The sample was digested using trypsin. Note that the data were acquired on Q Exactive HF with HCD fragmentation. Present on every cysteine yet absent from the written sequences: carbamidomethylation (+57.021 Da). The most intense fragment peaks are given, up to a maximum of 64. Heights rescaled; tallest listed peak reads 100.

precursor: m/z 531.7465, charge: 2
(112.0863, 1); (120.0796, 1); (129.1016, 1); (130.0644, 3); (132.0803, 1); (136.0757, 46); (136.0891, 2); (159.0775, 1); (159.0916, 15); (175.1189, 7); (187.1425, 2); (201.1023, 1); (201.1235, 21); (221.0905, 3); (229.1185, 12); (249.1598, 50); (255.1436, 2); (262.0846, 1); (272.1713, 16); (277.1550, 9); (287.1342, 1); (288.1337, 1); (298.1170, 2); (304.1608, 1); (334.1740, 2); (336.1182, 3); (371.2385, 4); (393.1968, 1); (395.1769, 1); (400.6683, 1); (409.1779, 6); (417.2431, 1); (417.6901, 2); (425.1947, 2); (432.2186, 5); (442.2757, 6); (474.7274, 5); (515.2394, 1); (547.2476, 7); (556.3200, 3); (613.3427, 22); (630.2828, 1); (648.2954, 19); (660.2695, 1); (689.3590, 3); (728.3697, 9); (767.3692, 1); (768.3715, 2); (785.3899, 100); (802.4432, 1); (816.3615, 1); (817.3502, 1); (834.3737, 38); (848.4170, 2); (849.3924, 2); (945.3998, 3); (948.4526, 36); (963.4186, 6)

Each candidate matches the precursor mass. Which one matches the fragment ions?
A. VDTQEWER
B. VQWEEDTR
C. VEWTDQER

The answer is VEWTDQER, option C.

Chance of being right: 99%
Assigned peaks:
mz,ion
112.09,imm. R-NH3
159.09,imm. W
175.12,y1
201.12,a2
229.12,b2
287.13,y2-NH3
304.16,y2
409.18,y6-NH3++
417.69,y6++
432.22,y3
547.25,y4
630.28,y5-H2O
648.30,y5
816.36,y6-H2O
817.35,y6-NH3
834.37,y6
945.40,y7-H2O
963.42,y7
Another precursor seems to contribute: IYGDGNAVPR [z=2] - y2 272.17, b2 277.16, b3 334.17, y3 371.24, y4 442.28, y5 556.32, y6 613.34, y7 728.37, y8 785.39, y9 948.45